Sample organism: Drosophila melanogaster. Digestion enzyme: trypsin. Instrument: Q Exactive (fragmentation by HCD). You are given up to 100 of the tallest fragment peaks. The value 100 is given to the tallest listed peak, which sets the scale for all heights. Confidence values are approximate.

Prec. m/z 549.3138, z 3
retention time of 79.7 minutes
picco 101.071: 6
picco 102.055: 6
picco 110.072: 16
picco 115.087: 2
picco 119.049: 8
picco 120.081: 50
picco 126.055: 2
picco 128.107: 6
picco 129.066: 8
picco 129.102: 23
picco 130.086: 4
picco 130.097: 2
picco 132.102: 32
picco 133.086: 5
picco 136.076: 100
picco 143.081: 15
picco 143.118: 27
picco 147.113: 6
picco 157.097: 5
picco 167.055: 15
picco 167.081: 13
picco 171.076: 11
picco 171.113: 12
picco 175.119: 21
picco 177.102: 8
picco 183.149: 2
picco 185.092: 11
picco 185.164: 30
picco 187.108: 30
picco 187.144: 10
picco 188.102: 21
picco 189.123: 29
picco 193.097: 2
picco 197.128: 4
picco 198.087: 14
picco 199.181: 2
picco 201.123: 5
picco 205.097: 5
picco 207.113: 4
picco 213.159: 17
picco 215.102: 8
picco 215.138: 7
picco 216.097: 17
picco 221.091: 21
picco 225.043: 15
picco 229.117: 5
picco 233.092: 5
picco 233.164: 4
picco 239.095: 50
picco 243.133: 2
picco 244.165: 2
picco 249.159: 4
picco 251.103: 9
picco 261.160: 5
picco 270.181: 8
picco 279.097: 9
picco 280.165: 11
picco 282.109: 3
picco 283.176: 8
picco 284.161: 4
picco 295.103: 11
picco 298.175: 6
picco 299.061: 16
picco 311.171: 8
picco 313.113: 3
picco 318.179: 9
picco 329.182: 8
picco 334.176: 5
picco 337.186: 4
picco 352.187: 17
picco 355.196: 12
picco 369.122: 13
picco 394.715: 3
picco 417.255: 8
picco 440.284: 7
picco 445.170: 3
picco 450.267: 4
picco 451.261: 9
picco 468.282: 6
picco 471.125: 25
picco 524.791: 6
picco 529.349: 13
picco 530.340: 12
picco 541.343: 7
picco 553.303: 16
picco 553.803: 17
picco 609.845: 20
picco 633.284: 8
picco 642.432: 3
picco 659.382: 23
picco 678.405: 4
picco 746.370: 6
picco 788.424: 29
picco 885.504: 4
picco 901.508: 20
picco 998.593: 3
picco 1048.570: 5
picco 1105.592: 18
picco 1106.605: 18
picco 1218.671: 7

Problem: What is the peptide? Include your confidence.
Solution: NTIVLGFLEELNKR
Match probability: 0.99

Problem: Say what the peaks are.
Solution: F immonium at 120.081 | y(6) at 788.424 | y(5) at 659.382 | y(1) at 175.119 | a(2) at 188.102 | y(10)²⁺ at 609.845 | y(7) at 901.508 | y(9) 13C at 1106.605 | y(9) at 1105.592 | y(9)²⁺ 13C at 553.803 | b(2) at 216.097 | y(9)²⁺ at 553.303 | b(2)-H2O at 198.087 | y(4) at 530.340 | int LGF at 318.179 | y(7)²⁺ at 451.261 | y(3) at 417.255 | b(3) at 329.182 | b(3)-H2O at 311.171 | int VLG at 270.181 | y(10) at 1218.671 | E immonium at 102.055 | y(8)²⁺ at 524.791 | y(8) at 1048.570 | y(6)²⁺ at 394.715